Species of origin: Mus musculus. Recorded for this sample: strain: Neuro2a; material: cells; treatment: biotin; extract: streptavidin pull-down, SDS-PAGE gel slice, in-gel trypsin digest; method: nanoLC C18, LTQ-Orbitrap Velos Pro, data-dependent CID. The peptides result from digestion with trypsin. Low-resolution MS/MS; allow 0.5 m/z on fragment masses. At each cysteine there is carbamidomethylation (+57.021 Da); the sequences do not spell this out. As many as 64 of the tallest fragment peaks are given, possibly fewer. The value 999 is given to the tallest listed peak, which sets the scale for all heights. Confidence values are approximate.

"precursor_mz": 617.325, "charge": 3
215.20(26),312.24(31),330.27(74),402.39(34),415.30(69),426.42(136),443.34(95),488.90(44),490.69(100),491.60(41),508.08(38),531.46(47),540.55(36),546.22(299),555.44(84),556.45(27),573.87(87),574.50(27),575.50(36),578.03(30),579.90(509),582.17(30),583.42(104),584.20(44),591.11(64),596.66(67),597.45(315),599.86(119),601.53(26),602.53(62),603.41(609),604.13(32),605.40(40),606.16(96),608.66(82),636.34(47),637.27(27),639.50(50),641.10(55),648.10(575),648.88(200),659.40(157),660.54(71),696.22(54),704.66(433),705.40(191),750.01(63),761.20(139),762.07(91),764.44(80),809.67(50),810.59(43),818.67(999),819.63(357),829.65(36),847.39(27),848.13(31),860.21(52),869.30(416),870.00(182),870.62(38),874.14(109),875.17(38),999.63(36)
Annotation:
y3+: 402.39
y5+: 602.53
y6+: 659.40
y9++: 490.69
y10++: 555.44
y12++: 648.10
y13++: 704.66
y14++: 761.20
y15++: 818.67
y16++: 869.30
y16+++: 579.90
b2+: 215.20
b4+: 443.34
b8+: 870.62
b3-H2O+: 312.24
y15+++ or y10-H2O++: 546.22
Sequence: ITDIIGKEEGLGAENLR and a sodium ion in place of a proton (+21.982 Da), position not fixed by the fragments (confidence 0.90)
Species: Mus musculus | Observed mass: 1848.953 Da